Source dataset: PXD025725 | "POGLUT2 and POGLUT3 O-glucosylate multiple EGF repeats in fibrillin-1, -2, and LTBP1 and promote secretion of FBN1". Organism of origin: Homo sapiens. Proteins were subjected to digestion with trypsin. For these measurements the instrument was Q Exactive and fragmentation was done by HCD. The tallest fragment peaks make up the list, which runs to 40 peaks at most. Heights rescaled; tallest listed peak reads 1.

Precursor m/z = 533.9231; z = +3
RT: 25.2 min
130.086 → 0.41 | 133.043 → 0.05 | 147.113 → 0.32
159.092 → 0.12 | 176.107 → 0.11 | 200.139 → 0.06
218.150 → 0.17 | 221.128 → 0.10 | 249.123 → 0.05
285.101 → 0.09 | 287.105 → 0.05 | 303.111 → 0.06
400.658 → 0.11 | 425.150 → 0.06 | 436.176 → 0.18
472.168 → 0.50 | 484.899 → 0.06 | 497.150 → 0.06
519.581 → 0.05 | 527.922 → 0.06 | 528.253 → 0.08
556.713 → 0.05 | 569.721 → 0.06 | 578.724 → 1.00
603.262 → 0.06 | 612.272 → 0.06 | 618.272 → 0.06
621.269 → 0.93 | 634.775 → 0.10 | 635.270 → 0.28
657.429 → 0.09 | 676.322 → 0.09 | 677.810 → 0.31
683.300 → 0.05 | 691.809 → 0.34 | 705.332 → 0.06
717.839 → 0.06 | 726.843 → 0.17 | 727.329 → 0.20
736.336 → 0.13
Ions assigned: 147.113 [y1]; 218.150 [y2]; 657.429 [y6]; 676.322 [y12²⁺]; 726.843 [y13²⁺]; 484.899 [y13³⁺]; 249.123 [b2]; 130.086 [y1-NH3]; 200.139 [y2-H2O]; 717.839 [y13-H2O²⁺]; 221.128 [a2]; 527.922 [p-H2O³⁺]; 133.043 [C(cam) immonium]; 528.253 [p-H2O³⁺ 13C]
Top candidate: FTC[+57.0215]QGPVDVNILAK + a calcium ion in place of two protons (+37.947 Da) (site open)
Estimated probability: 0.40
Alternatives: none
Neutral mass: 1598.747 Da